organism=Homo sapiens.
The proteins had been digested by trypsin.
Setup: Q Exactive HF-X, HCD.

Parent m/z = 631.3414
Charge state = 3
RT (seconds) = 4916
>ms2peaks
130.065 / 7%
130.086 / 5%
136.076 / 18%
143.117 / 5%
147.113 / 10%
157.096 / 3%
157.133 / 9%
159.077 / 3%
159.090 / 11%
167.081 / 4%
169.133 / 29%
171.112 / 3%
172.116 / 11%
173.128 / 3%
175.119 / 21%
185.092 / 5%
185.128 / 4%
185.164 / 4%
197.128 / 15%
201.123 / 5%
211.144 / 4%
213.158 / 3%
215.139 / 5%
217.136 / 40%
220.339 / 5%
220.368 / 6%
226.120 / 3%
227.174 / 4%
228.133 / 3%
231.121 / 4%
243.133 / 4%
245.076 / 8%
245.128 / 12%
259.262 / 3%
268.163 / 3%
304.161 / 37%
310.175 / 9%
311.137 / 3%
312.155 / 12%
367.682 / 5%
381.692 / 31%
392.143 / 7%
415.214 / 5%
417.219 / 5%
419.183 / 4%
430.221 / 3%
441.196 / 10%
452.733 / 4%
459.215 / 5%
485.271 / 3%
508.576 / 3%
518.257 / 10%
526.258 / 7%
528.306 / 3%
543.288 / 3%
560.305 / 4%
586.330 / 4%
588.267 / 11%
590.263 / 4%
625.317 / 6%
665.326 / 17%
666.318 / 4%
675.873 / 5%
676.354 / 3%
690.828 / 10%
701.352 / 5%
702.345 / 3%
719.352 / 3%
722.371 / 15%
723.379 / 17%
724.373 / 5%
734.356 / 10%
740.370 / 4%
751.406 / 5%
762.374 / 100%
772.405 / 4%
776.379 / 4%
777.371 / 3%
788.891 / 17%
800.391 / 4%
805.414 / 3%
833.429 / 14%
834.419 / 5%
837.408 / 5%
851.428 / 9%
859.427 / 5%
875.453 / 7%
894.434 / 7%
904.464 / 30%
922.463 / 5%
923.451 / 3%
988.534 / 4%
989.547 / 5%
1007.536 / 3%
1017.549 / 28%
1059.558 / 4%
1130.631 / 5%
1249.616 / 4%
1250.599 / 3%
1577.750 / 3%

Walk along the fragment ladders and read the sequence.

The precursor's neutral mass is 1891.002 Da, given m/z 631.3414 and charge 3+.

y ions read from the C-terminal end; the starting point is water plus a proton (19.018):
y1 175.119: +156.101 = R
y2 304.161: +129.042 = E
y3 419.183: +115.022 = D
y4 518.257: +99.074 = V
y5 665.326: +147.069 = F
y6 762.374: +97.048 = P
y7 875.453: +113.079 = L/I
y8 988.534: +113.081 = L/I
What is left from the last y ion to MH+: 903.48 = a gap, left open

b series read N-terminus first; origin at a proton (1.007):
b 734.356: +733.349 = a gap, left open
b 833.429: +99.073 = V
b 904.464: +71.035 = A
b 1017.549: +113.085 = L/I
b 1130.631: +113.082 = L/I

Putting the steps together: <gap 733.349>VALLPFVDER. This is not a full sequence. Read L as L or I.

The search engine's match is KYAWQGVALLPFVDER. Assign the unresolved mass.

KYAWQG accounts for the 733.349 gap (calc. 733.355).
Whole peptide: calculated 1890.999 Da, measured 1891.002.

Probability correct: 0.99
Labelled peaks: y1 (175.119), y2 (304.161), y3 (419.183), y4 (518.257), y5 (665.326), y6 (762.374), y6^2+ (381.692), y7 (875.453), y8 (988.534), b6 (734.356), b6^2+ (367.682), b7 (833.429), b7^2+ (417.219), b8 (904.464), b8^2+ (452.733), b9 (1017.549), b10 (1130.631), a9 (989.547), int(VA-28) (143.117), int(GV) (157.096), int(AL-28) (157.133), int(VA) (171.112), int(AL) (185.128), int(LP) (211.144), int(LL) (227.174), int(GVA) (228.133), int(DE) (245.076), int(PF) (245.128), int(PFVDE) (588.267), imm. Y (136.076), imm. W (159.090)